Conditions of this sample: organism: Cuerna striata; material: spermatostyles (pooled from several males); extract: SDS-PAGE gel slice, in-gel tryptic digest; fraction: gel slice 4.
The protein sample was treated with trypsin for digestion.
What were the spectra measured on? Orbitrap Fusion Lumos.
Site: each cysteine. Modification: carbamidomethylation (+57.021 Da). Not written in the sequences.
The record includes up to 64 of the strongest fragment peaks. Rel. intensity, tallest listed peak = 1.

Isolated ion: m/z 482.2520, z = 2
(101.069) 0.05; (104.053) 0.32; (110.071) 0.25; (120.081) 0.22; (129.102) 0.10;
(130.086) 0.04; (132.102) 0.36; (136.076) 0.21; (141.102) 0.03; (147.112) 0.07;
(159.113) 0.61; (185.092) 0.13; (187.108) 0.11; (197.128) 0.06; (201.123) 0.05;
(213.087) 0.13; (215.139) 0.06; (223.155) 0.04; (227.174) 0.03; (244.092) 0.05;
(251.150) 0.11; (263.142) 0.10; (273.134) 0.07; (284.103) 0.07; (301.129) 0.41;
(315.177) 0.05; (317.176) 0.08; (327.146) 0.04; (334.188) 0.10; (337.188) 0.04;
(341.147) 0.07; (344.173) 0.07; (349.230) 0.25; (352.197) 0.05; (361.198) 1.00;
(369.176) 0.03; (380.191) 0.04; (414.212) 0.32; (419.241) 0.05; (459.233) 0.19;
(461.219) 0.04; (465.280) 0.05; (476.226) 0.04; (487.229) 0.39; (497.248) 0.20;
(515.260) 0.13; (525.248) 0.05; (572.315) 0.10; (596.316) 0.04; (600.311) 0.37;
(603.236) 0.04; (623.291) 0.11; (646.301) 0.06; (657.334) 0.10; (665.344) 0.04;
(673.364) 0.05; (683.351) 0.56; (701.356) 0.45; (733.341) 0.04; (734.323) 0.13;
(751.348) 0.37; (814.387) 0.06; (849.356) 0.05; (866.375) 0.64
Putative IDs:
1. SVYHLTML (prob. 98%)
Modified residues: none; Formula: C44H70N10O12S; Calculated mass: 962.4895 Da; Precursor error: -0.1 ppm; Cleavages seen: 5 of 7; Neutral mass: 962.489 Da; Specificity: one end was not made by the enzyme; Order not shown by the fragments: S1-V2, Y3-H4
Matched peaks: 104.053: immonium M, 110.071: immonium H, 132.102: y1, 136.076: immonium Y, 159.113: a2, 187.108: b2, 263.142: y2, 334.188: int HLT-H2O, 352.197: int HLT, 414.212: int YHL, 459.233: a4, 487.229: b4, 515.260: int YHLT, 572.315: a5, 596.316: y5-H2O, 600.311: b5, 673.364: a6, 683.351: b6-H2O, 701.356: b6, 814.387: b7-H2O